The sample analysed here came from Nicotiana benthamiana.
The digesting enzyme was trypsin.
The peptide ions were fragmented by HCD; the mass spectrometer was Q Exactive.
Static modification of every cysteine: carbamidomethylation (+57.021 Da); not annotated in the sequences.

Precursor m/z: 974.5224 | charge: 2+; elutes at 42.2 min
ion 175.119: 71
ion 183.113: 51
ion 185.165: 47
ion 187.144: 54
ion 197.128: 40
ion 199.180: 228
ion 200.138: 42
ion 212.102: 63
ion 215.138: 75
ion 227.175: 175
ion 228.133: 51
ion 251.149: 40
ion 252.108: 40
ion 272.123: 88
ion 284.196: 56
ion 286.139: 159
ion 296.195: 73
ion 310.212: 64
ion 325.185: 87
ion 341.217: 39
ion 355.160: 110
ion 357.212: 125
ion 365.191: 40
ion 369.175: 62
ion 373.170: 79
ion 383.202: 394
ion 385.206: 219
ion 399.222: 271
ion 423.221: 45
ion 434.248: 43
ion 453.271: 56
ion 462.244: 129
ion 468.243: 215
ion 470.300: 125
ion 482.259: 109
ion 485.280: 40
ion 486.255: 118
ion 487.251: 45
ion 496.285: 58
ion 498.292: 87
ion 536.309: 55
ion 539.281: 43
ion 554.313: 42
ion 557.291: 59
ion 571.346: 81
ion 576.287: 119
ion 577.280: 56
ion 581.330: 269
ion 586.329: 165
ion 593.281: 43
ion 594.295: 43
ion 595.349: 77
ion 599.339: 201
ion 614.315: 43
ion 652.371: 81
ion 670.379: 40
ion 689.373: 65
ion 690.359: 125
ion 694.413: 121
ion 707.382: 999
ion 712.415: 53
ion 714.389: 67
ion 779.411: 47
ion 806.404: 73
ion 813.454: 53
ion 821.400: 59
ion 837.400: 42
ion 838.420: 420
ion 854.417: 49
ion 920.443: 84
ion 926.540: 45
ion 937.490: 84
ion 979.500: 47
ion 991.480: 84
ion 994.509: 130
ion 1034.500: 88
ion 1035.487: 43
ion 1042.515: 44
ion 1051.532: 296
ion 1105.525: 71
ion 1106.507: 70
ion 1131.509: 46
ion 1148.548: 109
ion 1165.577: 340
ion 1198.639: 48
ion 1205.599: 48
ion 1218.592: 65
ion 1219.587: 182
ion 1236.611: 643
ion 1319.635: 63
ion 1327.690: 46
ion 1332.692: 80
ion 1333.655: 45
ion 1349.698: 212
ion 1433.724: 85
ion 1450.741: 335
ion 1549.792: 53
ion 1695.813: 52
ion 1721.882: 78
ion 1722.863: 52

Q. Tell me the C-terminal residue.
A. Leucine or isoleucine (L/I)

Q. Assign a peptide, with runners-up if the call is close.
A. {"LLGDVTIANGGVMPNIHNL": "very strong, 99%"}

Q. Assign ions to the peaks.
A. y3 = 383.20; y4 = 496.29; y6 = 707.38; y7 = 838.42; y8 = 937.49; y9 = 994.51; y10 = 1051.53; y11 = 1165.58; y12 = 1236.61; y13 = 1349.70; y14 = 1450.74; b2 = 227.18; b3 = 284.20; b4 = 399.22; b5 = 498.29; b6 = 599.34; b7 = 712.42; y2-H2O = 228.13; y3-H2O = 365.19; y6-NH3 = 690.36; y7-NH3 = 821.40; y10-NH3 = 1034.50; y11-NH3 = 1148.55; y12-NH3 = 1219.59; y14-NH3 = 1433.72; b6-H2O = 581.33; b7-H2O = 694.41; a2 = 199.18; a6 = 571.35; int TI-CO = 187.14; int TI-H2O = 197.13; int PN = 212.10; int TI = 215.14; int IH = 251.15; int HN = 252.11; int GDV = 272.12; int LGD = 286.14; int PNI = 325.19; int GDVT = 373.17; int LGDV = 385.21; int PNIH = 462.24; int PNIHN = 576.29

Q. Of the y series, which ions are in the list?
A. y3, y4, y6, y7, y8, y9, y10, y11, y12, y13 and y14.

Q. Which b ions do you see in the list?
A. b2, b3, b4, b5, b6 and b7.